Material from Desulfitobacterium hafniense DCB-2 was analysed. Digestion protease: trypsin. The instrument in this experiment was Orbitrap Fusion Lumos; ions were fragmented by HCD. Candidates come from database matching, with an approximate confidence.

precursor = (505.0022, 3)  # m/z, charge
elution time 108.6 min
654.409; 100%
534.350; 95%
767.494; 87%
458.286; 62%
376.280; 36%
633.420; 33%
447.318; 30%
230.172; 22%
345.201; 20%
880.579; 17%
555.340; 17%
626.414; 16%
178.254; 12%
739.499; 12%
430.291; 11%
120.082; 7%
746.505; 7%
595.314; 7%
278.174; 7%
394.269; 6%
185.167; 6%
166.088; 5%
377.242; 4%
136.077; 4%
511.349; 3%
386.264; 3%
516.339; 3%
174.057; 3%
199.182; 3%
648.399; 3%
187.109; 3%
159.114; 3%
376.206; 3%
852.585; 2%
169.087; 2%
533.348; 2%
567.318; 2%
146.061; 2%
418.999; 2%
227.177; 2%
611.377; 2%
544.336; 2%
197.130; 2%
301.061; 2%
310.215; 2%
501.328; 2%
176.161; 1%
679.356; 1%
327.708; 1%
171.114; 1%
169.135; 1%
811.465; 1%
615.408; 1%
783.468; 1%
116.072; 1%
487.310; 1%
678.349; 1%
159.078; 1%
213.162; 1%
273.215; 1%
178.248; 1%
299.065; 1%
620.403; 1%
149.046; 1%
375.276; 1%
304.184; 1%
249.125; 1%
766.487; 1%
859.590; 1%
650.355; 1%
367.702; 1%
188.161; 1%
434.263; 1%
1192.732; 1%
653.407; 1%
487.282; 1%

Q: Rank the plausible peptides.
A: [TMT6plex]-DIPVLLVSAK[TMT6plex]
Estimated confidence: 99%
Alternative assignments: nothing close

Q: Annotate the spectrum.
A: b(4) = 654.409; y(3) = 534.350; b(5) = 767.494; b(2) = 458.286; y(1) = 376.280; y(4) = 633.420; y(2) = 447.318; cleaved tag = 230.172; b(1) = 345.201; b(6) = 880.579; b(3) = 555.340; a(4) = 626.414; a(5) = 739.499; y(5) = 746.505; int. VL-CO = 185.167; y(3)-H2O = 516.339; int. LL-CO = 199.182; int. VS = 187.109; int. VS-CO = 159.114; a(6) = 852.585; int. LL = 227.177; int. PV = 197.130; int. IPV = 310.215; int. PV-CO = 169.135; y(4)-H2O = 615.408; int. SA = 159.078; int. VL = 213.162; y(6) = 859.590

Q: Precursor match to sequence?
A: Since the calculated m/z is 504.9970, the error works out to +10.2 ppm.